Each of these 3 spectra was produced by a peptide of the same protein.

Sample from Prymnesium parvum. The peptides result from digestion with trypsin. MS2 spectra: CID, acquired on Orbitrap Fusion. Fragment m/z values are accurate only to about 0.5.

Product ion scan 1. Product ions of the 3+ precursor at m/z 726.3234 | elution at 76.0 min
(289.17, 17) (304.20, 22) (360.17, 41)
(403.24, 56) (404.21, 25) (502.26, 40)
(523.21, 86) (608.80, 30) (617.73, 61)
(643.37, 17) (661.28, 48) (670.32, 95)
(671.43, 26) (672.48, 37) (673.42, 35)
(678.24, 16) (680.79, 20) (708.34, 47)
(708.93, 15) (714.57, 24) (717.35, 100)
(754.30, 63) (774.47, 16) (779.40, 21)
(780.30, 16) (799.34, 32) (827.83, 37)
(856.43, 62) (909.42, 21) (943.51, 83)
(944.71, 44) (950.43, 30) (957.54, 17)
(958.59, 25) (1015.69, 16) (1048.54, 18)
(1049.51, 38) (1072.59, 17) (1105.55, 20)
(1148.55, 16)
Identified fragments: 289.17 is y2 +NR, 360.17 is y3 +A, 523.21 is y4 +Y, 670.32 is y5 +F, 799.34 is y6 +E, 856.43 is y7 +G, 943.51 is y8 +S, 1072.59 is y9 +E, 717.35 is b7, 1105.55 is b10 +DSW, 617.73 is b11^2+ +E, 661.28 is b12^2+ +S, 754.30 is b14^2+ +GE, 827.83 is b15^2+ +F, 909.42 is b16^2+ +Y, 608.80 is b11-H2O^2+, 680.79 is b13-H2O^2+, 671.43 is y5 iso1, 944.71 is y8 iso1
Call: TPAPHVNDSWESGEFYANR (secure)

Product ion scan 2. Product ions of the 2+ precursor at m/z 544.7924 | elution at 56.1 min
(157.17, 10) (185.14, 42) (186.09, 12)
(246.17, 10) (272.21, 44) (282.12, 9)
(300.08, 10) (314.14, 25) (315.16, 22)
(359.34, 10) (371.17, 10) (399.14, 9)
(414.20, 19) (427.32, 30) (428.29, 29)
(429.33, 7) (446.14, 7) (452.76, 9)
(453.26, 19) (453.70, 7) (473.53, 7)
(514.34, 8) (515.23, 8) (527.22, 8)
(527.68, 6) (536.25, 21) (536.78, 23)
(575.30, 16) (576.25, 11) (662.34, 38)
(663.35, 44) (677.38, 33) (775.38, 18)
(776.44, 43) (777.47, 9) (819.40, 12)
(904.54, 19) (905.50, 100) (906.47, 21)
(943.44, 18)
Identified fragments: 246.17 is y2 +VK, 446.14 is y4 +AE, 575.30 is y5 +E, 662.34 is y6 +S, 775.38 is y7 +I, 904.54 is y8 +E, 452.76 is y8^2+, 185.14 is b2 +AI, 314.14 is b3 +E, 427.32 is b4 +I, 514.34 is b5 +S, 157.17 is a2
Call: AIEISEAEVK (secure)

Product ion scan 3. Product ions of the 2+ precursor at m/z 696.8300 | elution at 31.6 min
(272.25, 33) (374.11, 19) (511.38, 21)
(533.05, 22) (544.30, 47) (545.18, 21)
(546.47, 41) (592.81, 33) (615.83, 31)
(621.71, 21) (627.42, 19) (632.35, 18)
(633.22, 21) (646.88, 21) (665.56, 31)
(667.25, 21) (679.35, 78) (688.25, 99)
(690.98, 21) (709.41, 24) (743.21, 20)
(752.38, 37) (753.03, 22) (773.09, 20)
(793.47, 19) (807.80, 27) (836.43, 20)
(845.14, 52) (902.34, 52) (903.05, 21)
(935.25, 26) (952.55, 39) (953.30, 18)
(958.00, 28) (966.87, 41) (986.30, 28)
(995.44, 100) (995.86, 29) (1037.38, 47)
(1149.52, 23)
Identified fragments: 679.35 is y5, 952.55 is y7 +C[Carbamidomethyl]L, 688.25 is precursor-H2O^2+
Call: VNNIC[Carbamidomethyl]LDEC[Carbamidomethyl]KK (secure)

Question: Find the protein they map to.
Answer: Adenylyl cyclase-associated protein (AB1Y20_016972, A0AB34ICX8).

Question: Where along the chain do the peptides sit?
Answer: TPAPHVNDSWESGEFYANR (150-168), AIEISEAEVK (335-344), VNNICLDECKK (363-373).

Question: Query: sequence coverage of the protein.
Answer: 8% (40 of 475 residues).